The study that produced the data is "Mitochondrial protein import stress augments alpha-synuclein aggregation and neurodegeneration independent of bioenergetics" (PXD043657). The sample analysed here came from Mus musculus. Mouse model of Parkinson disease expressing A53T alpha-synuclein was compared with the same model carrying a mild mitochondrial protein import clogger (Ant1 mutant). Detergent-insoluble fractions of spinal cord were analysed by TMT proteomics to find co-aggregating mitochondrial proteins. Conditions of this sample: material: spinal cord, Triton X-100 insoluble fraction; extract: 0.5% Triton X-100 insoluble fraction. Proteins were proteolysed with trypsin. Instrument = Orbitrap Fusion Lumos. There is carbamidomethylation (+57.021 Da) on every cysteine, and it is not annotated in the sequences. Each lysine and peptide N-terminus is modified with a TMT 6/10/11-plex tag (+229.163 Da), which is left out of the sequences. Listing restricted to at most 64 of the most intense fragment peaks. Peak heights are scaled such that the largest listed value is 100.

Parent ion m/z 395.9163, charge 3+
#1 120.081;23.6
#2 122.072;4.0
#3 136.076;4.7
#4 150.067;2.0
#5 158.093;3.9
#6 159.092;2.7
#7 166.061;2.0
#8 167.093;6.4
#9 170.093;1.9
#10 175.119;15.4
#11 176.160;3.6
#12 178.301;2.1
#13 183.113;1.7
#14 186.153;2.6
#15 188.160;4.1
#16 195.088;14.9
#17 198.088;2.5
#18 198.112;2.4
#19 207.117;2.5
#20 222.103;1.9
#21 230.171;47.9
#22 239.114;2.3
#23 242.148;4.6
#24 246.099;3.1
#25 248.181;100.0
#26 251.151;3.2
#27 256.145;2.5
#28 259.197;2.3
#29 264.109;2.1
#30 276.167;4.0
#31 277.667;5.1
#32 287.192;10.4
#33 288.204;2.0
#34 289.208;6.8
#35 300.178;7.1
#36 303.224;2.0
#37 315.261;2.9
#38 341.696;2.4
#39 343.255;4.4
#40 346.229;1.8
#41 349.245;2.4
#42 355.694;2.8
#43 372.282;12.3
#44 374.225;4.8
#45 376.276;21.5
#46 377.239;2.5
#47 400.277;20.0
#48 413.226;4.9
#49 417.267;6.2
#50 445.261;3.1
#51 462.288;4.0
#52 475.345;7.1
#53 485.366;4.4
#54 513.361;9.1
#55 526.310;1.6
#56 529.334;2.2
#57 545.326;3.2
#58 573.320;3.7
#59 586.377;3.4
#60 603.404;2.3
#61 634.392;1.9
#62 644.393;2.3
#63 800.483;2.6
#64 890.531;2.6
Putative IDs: {"GLLFLHTR": "99%"}
Modifications: only the fixed ones; Elemental formula: C53[13C]4H93N14[15N]O12; Error: +3.2 ppm; Share of listed intensity explained: 36%; Bond coverage: 7 of 7; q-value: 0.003; Residues the ladder does not order: none
Marked peaks:
175.119: y1
276.167: y2
413.226: y3
207.117: y3++
526.310: y4
287.192: b1
400.277: b2
513.361: b3
158.093: y1-NH3
198.112: y3-H2O++
259.197: a1
372.282: a2
485.366: a3
120.081: imm. F
230.171: tag ion